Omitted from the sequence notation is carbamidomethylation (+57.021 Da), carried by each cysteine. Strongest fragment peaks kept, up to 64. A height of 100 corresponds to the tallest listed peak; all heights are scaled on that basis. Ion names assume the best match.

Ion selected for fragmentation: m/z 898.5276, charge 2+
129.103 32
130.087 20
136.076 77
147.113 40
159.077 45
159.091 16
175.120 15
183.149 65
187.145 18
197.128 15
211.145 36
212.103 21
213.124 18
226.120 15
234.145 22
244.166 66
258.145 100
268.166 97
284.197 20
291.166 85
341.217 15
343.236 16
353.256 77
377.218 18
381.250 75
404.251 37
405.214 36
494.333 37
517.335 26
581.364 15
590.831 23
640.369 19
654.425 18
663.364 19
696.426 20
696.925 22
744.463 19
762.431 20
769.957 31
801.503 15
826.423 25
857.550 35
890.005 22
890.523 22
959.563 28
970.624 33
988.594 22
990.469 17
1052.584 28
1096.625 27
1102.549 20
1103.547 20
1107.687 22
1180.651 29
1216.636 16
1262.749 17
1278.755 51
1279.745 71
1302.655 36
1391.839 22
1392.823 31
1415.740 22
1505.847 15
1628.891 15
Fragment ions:
y1 +K 147.113
y2 +S 234.145
y3 +G 291.166
y4 +L 404.251
y5 +L 517.335
y7 +QV 744.463
y8 +I 857.550
y9 +I 970.624
y10 +H 1107.687
y12 +GN 1278.755
y13 +L 1391.839
y13^2 696.426
y14^2 +F 769.957
b2 +SA 159.077
b3 +V 258.145
b4 +F 405.214
b8 826.423
b10 +II 1052.584
b11 +Q 1180.651
b11^2 590.831
b12^2 +V 640.369
y1-H2O 129.103
y1-NH3 130.087
a4 377.218
precursor-NH3^2 890.005
LLG internal 284.197
IQV internal 341.217
y13^2 13C 696.925
Matches:
  SAVFLGNHIIQVLLGSK (99%)
PTMs: none | Formula: C83H138N22O22 | Theoretical neutral mass: 1795.0356 Da | Error: +2.8 ppm | Explained intensity: 44% | Bonds covered: 14 of 16 | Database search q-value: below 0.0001 | Precursor neutral mass: 1795.041 Da | Order not shown by the fragments: S1-A2, G6-N7

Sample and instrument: Digestion was done with trypsin. Which fragmentation method? HCD.